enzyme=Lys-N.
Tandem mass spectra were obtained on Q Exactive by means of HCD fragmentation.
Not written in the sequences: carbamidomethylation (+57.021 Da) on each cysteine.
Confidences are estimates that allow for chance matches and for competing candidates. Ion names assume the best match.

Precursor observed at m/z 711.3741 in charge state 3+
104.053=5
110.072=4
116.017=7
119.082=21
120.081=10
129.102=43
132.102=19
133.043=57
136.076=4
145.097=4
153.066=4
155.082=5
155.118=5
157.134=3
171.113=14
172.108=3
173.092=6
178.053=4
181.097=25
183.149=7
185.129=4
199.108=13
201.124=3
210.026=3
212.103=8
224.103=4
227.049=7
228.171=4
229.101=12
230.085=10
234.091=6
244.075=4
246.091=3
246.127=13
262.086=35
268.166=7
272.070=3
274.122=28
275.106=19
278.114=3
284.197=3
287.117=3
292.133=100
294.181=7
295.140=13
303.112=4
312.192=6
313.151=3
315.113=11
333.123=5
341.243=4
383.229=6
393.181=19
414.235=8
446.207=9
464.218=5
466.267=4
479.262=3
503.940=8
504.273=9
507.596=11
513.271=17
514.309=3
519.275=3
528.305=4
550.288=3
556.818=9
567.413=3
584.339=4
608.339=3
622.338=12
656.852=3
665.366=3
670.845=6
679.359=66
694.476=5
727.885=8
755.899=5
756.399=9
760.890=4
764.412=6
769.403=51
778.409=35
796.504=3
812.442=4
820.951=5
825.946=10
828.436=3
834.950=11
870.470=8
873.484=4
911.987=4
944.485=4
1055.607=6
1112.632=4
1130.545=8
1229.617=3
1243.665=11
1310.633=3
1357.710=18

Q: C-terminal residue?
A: Leucine or isoleucine, i.e. L/I.

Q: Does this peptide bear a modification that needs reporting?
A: No, nothing to report.

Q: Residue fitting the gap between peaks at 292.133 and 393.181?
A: gap=101.048; residue=threonine (T); residue mass=101.048

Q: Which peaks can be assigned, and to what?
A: 132.102 -> y1 | 292.133 -> y2 | 393.181 -> y3 | 464.218 -> y4 | 228.171 -> b2 | 414.235 -> b4 | 796.504 -> b7 | 1055.607 -> b9 | 528.305 -> b9++ | 1112.632 -> b10 | 556.818 -> b10++ | 1243.665 -> b11 | 622.338 -> b11++ | 1357.710 -> b12 | 679.359 -> b12++ | 727.885 -> b13++ | 778.409 -> b14++ | 834.950 -> b15++ | 870.470 -> b16++ | 274.122 -> y2-H2O | 446.207 -> y4-H2O | 199.108 -> b4-NH3++ | 312.192 -> b6-NH3++ | 670.845 -> b12-NH3++ | 769.403 -> b14-H2O++ | 825.946 -> b15-H2O++ | 911.987 -> b17-H2O++ | 145.097 -> internal AT-CO | 155.082 -> internal AT-H2O | 157.134 -> internal IA-CO | 171.113 -> internal VA | 173.092 -> internal AT | 185.129 -> internal IA | 212.103 -> internal NP | 234.091 -> internal TC-CO | 244.075 -> internal TC-H2O | 246.091 -> internal MN | 262.086 -> internal TC | 295.140 -> internal NPT-H2O | 303.112 -> internal GMN | 313.151 -> internal NPT | 315.113 -> internal ATC-H2O | 333.123 -> internal ATC | 383.229 -> internal PTIA | 104.053 -> imm(M) | 133.043 -> imm(C(cam))

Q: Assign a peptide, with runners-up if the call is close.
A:
- KVADLLRCVGMNPTIATCL, probability 99%

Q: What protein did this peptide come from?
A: EF-hand domain-containing protein (BOX15_Mlig029894g3, A0A267GMP6), residues 81 to 99; the same sequence is also encoded elsewhere (other genes: 3).